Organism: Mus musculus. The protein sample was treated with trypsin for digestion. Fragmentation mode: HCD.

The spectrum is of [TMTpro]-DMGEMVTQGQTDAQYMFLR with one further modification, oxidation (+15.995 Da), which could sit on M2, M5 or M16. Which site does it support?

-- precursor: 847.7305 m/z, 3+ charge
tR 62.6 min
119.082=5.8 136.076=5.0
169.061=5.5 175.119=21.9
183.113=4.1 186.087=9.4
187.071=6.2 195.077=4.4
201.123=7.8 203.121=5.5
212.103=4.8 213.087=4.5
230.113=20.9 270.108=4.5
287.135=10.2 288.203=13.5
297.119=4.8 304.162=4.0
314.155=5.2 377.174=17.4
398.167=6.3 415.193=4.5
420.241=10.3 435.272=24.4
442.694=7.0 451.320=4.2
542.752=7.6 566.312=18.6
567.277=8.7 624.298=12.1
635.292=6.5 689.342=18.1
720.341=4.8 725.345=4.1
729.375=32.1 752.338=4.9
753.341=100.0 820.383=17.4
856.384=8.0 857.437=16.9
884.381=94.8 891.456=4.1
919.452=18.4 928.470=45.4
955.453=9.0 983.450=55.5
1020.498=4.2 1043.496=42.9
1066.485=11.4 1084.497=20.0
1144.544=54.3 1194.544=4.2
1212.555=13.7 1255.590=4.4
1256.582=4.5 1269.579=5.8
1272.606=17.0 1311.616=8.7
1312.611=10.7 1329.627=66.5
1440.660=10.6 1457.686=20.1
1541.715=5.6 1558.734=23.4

M2 bears the modification, and the peptide is [TMTpro]-DM[Oxidation]GEMVTQGQTDAQYMFLR. The assignment to M2 agrees with b(2) at 567.277, b(3) at 624.298 and b(4) at 753.341, while the assignment to M5 does not. ion(s): b(4) at 753.341, b(5) at 884.381 and y(11) at 1329.627 | fits: M2 | does not fit: M16.

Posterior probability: 0.99
Explained peaks: 753.34 -> b(4); 884.38 -> b(5); 1329.63 -> y(11); 983.45 -> b(6); 1144.54 -> y(9); 928.47 -> y(7); 1043.50 -> y(8); 729.38 -> y(5); 435.27 -> y(3); 1558.73 -> y(13); 175.12 -> y(1); 230.11 -> int. TQ; 1457.69 -> y(12); 1084.50 -> b(7); 566.31 -> y(4); 919.45 -> b(6)-CH4SO; 689.34 -> b(4)-CH4SO; 820.38 -> b(5)-CH4SO; 1272.61 -> y(10); 857.44 -> y(6); 1212.56 -> b(8); 288.20 -> y(2); 624.30 -> b(3); 1066.49 -> b(7)-H2O; 1312.61 -> y(11)-H2O 13C; 1440.66 -> y(12)-NH3; 420.24 -> b(1); 287.14 -> int. TQG; 186.09 -> int. QG; 955.45 -> a(6); 1311.62 -> y(11)-H2O; 567.28 -> b(2); 856.38 -> a(5); 201.12 -> int. VT; 187.07 -> int. GE; 1269.58 -> b(9); 1541.72 -> y(13)-NH3; 169.06 -> int. GE-H2O; 136.08 -> imm Y; 720.34 -> y(12)-H2O++; 212.10 -> int. TQ-H2O; 415.19 -> int. TQGQ; 1020.50 -> b(7)-CH4SO; 1194.54 -> b(8)-H2O; 183.11 -> int. VT-H2O; 725.35 -> a(4)